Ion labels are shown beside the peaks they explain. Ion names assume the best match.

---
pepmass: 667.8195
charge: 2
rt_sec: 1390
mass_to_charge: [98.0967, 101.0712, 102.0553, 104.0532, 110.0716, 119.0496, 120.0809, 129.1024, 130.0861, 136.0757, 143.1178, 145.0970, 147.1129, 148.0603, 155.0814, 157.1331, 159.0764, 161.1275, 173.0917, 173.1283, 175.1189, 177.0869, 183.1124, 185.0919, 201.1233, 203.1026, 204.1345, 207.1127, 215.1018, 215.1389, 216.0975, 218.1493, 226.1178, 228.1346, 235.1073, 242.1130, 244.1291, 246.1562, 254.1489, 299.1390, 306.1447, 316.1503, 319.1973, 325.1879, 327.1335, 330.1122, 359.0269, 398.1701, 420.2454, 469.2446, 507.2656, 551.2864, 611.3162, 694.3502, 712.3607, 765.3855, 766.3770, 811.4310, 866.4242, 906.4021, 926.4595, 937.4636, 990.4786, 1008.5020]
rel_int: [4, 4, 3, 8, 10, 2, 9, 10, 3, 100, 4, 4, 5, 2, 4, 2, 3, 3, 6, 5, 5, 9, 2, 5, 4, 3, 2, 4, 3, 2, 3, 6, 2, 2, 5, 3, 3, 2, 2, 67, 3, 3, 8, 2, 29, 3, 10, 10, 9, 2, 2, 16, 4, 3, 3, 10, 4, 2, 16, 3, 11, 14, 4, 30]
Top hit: not identified

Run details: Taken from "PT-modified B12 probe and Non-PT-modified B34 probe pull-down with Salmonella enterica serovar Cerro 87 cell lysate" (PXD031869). Organism: Salmonella enterica subsp. enterica serovar Cerro. Pull-down of proteins from Salmonella enterica serovar Cerro 87 lysate using biotinylated DNA probes with or without phosphorothioate (PT) modification. The design compares proteins bound to the PT-modified probe (B12) with those bound to the non-PT probe (B34), which has the same sequence. The sample: strain: Cerro 87; material: cell lysate pull-down; medium: LB; treatment: PT-modified DNA probe B12 pull-down. The sample was digested using trypsin. Mass spectrometer: Q Exactive.